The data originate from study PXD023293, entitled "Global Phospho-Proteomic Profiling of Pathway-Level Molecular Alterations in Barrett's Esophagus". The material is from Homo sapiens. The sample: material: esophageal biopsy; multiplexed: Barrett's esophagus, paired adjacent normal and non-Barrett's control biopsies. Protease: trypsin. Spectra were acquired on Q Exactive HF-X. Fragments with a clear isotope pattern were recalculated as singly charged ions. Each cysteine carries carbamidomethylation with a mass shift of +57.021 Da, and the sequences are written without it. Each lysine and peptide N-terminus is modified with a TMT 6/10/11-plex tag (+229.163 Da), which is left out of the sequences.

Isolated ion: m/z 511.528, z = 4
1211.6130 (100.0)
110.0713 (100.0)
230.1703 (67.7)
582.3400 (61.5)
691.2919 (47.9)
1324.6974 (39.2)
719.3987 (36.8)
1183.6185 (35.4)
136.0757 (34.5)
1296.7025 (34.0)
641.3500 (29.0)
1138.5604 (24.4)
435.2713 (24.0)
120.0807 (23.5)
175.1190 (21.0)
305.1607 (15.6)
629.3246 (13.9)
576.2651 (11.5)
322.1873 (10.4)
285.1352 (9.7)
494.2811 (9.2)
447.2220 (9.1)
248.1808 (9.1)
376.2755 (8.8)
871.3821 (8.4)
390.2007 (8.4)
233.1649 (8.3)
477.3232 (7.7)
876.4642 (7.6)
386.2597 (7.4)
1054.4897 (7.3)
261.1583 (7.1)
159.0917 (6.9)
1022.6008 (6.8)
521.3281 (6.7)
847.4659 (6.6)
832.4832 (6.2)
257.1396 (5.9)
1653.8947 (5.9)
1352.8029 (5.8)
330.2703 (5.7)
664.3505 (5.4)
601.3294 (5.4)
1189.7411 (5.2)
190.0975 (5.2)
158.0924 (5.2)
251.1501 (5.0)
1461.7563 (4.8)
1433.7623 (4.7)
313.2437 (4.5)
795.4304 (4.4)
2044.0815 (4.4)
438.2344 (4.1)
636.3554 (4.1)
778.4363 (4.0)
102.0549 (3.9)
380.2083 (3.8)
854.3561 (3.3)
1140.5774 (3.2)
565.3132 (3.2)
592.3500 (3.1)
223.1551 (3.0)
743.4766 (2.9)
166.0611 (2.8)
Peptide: CGEDYKLHFIFR (firm)
Share of listed intensity explained: 79%
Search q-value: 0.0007
Assignments: {"175.12": "y1", "322.19": "y2", "435.27": "y3", "582.34": "y4", "719.40": "y5", "832.48": "y6", "1189.74": "y7", "1352.80": "y8", "1653.89": "y11", "390.20": "b1", "447.22": "b2", "576.27": "b3", "691.29": "b4", "854.36": "b5", "1211.61": "b6", "1324.70": "b7", "1461.76": "b8", "158.09": "y1-NH3", "305.16": "y2-NH3", "565.31": "y4-NH3", "1183.62": "a6", "1296.70": "a7", "1433.76": "a8", "223.16": "int(LH-CO)", "233.16": "int(FI-CO)", "251.15": "int(LH)", "257.14": "int(HF-CO)", "261.16": "int(FI)", "285.14": "int(HF)", "521.33": "int(YK)", "636.36": "int(DYK)", "102.05": "imm E", "110.07": "imm H", "120.08": "imm F", "136.08": "imm Y", "230.17": "tag ion"}